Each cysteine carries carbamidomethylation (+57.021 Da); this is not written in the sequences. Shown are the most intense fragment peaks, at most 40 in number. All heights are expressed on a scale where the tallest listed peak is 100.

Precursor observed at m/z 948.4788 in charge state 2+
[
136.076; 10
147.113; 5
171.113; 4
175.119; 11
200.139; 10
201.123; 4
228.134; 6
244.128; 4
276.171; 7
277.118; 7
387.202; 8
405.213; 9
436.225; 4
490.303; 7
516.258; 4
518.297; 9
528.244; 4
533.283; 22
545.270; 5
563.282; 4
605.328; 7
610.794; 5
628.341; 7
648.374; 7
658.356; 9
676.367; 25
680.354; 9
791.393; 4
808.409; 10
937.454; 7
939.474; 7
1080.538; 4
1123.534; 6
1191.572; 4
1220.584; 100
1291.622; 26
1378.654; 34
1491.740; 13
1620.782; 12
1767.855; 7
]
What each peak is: {"y1": 175.119, "y4": 533.283, "y5": 680.354, "y6": 808.409, "y7": 937.454, "y8": 1123.534, "y9": 1220.584, "y9 2+": 610.794, "y10": 1291.622, "y11": 1378.654, "y12": 1491.740, "y13": 1620.782, "y14": 1767.855, "b2": 276.171, "b3": 405.213, "b4": 518.297, "b5": 605.328, "b6": 676.367, "y4-NH3": 516.258, "b3-H2O": 387.202, "b6-H2O": 658.356, "a4": 490.303, "a6": 648.374, "precursor-H2O 2+": 939.474, "int. LS": 201.123, "int. FE": 277.118}
Hits:
1) KFELSAPWEQFPNFR [0.99]
Elemental formula: C91H126N22O23; Monoisotopic mass: 1894.9366 Da; Precursor mass error: +3.4 ppm; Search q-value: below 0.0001; Protein match: NADH dehydrogenase [ubiquinone] iron-sulfur protein 3, mitochondrial (100121574, A0A7M6UP25); Protein positions: 235-249; Residues the ladder does not order: P12-F14

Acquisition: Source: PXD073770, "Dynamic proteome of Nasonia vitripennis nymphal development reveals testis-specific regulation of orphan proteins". Sample from Nasonia vitripennis. Proteolysis was carried out with trypsin. Data acquired on Q Exactive HF.